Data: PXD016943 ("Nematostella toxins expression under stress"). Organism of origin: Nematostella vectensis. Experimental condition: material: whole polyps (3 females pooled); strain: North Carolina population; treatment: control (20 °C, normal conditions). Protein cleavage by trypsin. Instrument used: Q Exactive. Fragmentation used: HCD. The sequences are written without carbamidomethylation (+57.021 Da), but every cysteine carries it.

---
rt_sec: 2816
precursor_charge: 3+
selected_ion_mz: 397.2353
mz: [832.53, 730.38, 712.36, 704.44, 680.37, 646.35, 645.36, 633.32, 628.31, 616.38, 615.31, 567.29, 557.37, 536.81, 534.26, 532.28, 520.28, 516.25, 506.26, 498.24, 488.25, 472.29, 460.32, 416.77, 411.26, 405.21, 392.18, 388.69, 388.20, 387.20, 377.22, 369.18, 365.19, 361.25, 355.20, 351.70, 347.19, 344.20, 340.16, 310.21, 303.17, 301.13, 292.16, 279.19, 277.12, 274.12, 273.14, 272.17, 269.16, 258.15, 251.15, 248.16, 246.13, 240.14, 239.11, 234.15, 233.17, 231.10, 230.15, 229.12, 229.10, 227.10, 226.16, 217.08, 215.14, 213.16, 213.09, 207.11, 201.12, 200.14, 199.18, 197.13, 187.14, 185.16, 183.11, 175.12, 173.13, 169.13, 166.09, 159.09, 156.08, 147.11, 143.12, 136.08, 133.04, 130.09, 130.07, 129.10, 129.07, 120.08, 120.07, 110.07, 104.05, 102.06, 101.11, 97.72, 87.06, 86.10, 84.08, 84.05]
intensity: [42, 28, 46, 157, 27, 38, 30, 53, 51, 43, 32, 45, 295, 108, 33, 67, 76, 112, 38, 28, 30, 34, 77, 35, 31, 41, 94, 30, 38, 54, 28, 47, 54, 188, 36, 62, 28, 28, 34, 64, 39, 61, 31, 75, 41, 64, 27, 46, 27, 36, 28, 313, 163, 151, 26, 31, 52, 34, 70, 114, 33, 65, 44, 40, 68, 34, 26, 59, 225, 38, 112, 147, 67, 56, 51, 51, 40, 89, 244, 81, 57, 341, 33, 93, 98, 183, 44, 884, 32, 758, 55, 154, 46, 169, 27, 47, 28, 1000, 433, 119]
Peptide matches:
1. VEEKFPVITK (confidence 99%)
Molecular formula: C56H92N12O16
Share of listed intensity explained: 67%
Backbone bonds with an ion: 8 of 9
From protein: Perilipin (NEMVEDRAFT_v1g237612, A7SZB9)
Position in protein: 115-124
Taxon: Nematostella vectensis
Observed mass: 1188.684 Da
Residues the ladder does not order: V1-E2
Peak identities: 84.05: imm. E-H2O, 84.08: imm. K-NH3, 86.10: imm. L/I, 101.11: imm. K, 102.06: imm. E, 120.08: imm. F, 129.10: y1-H2O, 130.09: y1-NH3, 147.11: y1, 169.13: internal PV-CO, 185.16: internal VI-CO, 187.14: internal IT-CO, 197.13: internal PV, 201.12: a2, 213.16: internal VI, 215.14: internal IT, 229.12: b2, 230.15: y2-H2O, 240.14: internal EK-H2O, 248.16: y2, 258.15: internal EK, 279.19: y5^2, 310.21: internal PVI, 344.20: internal FPV, 361.25: y3, 387.20: internal EKF-H2O, 405.21: internal EKF, 411.26: internal PVIT, 416.77: y7^2, 460.32: y4, 472.29: y8-H2O^2, 534.26: internal EEKF, 536.81: y9-H2O^2, 557.37: y5, 615.31: b5-H2O, 633.32: b5, 704.44: y6, 712.36: b6-H2O, 730.38: b6, 832.53: y7